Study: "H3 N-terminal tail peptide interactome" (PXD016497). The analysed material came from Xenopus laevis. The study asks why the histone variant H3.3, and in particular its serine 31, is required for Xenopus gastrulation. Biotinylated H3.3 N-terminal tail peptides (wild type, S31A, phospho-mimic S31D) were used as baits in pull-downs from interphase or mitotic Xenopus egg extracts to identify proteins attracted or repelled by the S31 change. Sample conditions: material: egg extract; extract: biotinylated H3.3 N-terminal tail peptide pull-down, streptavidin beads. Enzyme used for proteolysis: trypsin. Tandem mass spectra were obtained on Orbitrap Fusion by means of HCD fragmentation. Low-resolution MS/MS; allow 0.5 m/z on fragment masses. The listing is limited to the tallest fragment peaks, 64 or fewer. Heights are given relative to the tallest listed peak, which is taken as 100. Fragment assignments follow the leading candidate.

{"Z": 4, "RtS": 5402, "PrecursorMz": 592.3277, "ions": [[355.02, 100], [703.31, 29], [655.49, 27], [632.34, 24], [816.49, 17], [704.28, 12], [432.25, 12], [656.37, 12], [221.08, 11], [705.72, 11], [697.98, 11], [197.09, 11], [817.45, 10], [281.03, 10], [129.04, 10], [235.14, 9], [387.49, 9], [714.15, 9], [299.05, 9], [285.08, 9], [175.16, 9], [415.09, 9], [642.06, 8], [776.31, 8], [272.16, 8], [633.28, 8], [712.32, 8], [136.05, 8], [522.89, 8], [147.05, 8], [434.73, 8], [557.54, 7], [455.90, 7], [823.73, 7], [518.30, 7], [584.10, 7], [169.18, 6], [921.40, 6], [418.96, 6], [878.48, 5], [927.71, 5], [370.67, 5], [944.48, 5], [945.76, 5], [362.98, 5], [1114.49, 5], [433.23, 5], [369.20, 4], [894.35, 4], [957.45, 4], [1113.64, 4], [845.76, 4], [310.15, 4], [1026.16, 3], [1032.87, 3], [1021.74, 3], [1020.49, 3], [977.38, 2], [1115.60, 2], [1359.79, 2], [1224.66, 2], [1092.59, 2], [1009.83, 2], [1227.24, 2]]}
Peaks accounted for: b2-NH3 (169.18), y1 (175.16), b3 (285.08), y3 (387.49), b4-NH3 (415.09), b4 (432.25), b4 isotope (433.23), y4 (518.30), b10++ (557.54), y5 (632.34), y5 isotope (633.28), b12++ (655.49), y6 (703.31), y6 isotope (704.28), b13++ (712.32), b14++ (776.31), y7 (816.49), y7 isotope (817.45), y8 (944.48), b10 (1113.64)
Proposed sequence: KGVFPEPDKDPVIQIANMVLR
Chance of being right: 99%
Error: -0.5 ppm; Share of listed intensity explained: 39%; Bond coverage: 11 of 20; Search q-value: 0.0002; Measured neutral mass: 2365.282 Da; Order taken from the database: K1-V3, P5-D10, P11-V12, V19-L20